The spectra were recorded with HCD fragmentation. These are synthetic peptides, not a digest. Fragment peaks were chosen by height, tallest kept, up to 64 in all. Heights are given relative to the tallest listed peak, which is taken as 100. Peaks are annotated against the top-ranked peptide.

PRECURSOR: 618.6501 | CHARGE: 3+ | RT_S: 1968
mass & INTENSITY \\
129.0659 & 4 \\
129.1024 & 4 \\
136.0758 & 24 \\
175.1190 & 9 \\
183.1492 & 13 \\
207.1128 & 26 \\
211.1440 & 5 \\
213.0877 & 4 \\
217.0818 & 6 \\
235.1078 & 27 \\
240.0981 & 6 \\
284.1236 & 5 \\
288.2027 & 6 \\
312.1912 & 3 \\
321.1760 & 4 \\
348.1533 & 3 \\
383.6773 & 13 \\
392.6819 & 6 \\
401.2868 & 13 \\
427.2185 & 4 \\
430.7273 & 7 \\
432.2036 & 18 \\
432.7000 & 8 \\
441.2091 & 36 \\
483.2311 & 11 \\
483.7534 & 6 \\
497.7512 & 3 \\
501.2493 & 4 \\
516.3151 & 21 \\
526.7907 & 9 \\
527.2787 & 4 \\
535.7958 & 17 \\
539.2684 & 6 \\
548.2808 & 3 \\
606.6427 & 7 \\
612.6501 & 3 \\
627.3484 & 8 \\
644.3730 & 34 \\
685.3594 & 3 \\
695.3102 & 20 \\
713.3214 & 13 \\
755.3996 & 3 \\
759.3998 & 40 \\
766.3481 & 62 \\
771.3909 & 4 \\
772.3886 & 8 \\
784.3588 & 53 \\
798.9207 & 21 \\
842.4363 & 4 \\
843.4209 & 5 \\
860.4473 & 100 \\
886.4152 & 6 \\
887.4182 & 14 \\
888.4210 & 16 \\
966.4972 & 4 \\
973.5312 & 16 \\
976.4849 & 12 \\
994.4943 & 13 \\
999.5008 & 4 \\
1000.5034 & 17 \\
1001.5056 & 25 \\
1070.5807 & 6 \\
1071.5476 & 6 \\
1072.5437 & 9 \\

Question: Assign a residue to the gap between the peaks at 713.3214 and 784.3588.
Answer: Between the peaks lies a gap of 71.0374, matching alanine (A), for which the residue mass is 71.0371.

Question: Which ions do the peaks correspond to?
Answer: 175.12 [y1 +R]; 288.20 [y2 +L]; 401.29 [y3 +I]; 516.32 [y4 +D]; 644.37 [y5 +Q]; 759.40 [y6 +D]; 860.45 [y7 +T]; 430.73 [y7++]; 973.53 [y8 +I]; 1070.58 [y9 +P]; 535.80 [y9++]; 755.40 [y13++]; 798.92 [y14++ +S]; 713.32 [b6]; 784.36 [b7 +A]; 392.68 [b7++]; 441.21 [b8++ +P]; 994.49 [b9 +I]; 497.75 [b9++]; 548.28 [b10++ +T]; 627.35 [y5-NH3]; 842.44 [y7-H2O]; 843.42 [y7-NH3]; 526.79 [y9-H2O++]; 527.28 [y9-NH3++]; 240.10 [b2-H2O]; 483.23 [b4-H2O]; 695.31 [b6-H2O]; 766.35 [b7-H2O]; 383.68 [b7-H2O++]; 432.20 [b8-H2O++]; 432.70 [b8-NH3++]; 976.48 [b9-H2O]; 539.27 [b10-H2O++]; 966.50 [a9]; 612.65 [precursor-H2O+++]; 183.15 [PI-CO internal]; 211.14 [PI internal]; 213.09 [PD internal]; 217.08 [TD internal]; 284.12 [PDA internal]; 312.19 [PIT internal]; 427.22 [PITD internal]

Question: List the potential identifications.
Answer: EQSRPDAPITDQDILR
Chance of being right: 99%

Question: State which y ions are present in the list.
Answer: y1, y2, y3, y4, y5, y6, y7, y8, y9, y13 and y14.

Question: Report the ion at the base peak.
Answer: The signal at m/z 860.4473 is annotated y7: the last 7 residues (TDQDILR), charge 1+.

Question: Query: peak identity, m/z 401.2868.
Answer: mz=401.2868; ion=y3; description=the last 3 residues (ILR), charge 1+

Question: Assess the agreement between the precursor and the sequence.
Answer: +0.3 ppm, based on a calculated m/z of 618.6499.